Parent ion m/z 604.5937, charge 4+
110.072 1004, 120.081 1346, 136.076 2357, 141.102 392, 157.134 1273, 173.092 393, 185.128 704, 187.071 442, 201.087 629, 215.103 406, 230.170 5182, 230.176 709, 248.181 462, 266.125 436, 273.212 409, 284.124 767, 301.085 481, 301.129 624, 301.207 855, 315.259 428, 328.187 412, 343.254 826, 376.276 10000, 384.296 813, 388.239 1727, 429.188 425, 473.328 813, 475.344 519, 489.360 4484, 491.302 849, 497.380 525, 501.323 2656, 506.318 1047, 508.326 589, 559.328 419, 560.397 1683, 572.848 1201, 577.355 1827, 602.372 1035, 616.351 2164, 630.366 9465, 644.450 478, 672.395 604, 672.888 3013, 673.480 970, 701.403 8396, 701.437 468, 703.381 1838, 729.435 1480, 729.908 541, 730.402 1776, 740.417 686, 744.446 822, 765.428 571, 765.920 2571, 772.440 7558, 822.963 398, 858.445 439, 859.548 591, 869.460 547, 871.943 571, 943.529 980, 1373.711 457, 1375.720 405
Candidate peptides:
  (+229.16)-ASLEAAIADAEQ(+0.98)RGELAIK(+229.16) (confidence 98%)
Elemental formula: C99[13C]8H181N25[15N]2O35
Precursor error: +1.4 ppm
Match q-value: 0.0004
Organism: Homo sapiens
Residues the ladder does not order: A10-E11, G14-E15
Interpreted peaks:
376.276 y1
489.360 y2
560.397 y3
673.480 y4
859.548 y6
508.326 y7++
572.848 y8++
672.888 y10++
730.402 y11++
765.920 y12++
301.207 b1
388.239 b2
501.323 b3
630.366 b4
701.403 b5
772.440 b6
871.943 b15++
273.212 a1
473.328 a3
602.372 a4
744.446 a6
157.134 int. AI-CO
173.092 int. EA-CO
185.128 int. AI
187.071 int. AD
201.087 int. EA
230.170 whole tag

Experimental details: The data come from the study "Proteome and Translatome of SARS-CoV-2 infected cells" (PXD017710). Biological source: Homo sapiens. Experimental condition: run type: fraction series; material: cells; fraction: 4. Digest: trypsin. Fragmentation: HCD; instrument: Q Exactive HF.